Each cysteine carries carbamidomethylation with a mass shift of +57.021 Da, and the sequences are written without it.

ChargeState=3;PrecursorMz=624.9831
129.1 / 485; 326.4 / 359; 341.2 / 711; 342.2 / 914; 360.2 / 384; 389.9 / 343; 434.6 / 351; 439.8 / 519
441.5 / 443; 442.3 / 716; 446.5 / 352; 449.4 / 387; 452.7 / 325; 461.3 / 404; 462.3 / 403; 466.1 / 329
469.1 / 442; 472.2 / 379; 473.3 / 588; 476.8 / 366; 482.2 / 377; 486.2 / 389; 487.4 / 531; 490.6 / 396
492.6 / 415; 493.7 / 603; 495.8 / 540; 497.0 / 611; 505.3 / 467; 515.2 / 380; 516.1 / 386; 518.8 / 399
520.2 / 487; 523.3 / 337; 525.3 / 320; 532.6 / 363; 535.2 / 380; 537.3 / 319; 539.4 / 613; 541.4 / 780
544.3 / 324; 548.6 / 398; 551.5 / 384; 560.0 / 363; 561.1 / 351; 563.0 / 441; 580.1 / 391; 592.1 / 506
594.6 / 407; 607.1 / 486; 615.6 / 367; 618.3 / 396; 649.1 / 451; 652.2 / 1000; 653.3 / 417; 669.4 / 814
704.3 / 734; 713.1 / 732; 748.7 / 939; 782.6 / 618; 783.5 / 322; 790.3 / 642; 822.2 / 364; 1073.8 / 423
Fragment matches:
  341.2 y(3)
  442.3 y(4)
  541.4 y(5)
  669.4 y(6)
  782.6 y(7)
  713.1 y(12)^2+
  748.7 y(13)^2+
  822.2 y(14)^2+
  482.2 b(8)^2+
  783.5 y(7) iso1
Potential peptides:
* ETM(ox)ATRQEQIQVTHGK (99%)
Modifications: oxidation on M3
Chemical formula: C76H129N25O28S
Error: +6.1 ppm
Matched intensity: 21%
Bond coverage: 9 of 15
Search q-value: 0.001
Protein: Titin (TTN, Q8WZ42)
Species: Homo sapiens

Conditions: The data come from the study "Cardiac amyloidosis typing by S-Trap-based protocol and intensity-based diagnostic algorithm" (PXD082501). Sample species: Homo sapiens. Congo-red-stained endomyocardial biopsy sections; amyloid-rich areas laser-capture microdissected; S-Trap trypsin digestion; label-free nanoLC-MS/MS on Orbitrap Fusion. The sample: material: endomyocardial biopsy, amyloid-rich microdissected area; clinical group: cardiac amyloidosis; extract: S-Trap tryptic digest. enzyme=trypsin. Precursors were fragmented using HCD; instrument: Orbitrap Fusion. Expect fragment mass errors of up to 0.5 m/z.